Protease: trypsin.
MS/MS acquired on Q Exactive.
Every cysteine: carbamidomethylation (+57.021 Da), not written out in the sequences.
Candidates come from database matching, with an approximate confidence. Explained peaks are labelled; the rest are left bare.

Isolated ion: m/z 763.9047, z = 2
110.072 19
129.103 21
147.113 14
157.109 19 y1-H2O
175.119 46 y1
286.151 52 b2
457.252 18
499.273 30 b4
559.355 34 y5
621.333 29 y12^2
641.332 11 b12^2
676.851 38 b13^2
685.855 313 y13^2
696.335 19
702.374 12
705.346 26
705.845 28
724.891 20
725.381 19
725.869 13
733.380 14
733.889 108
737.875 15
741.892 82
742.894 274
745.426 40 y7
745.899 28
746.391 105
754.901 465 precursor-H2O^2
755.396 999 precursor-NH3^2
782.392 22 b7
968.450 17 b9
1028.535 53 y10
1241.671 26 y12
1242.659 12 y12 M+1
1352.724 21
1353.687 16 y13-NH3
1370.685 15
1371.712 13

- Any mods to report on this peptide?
  The answer is no.

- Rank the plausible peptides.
  REGRPGEGETLVAR
Conf.: 99%
Other possibilities: none

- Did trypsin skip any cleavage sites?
  Yes, 1: after R1.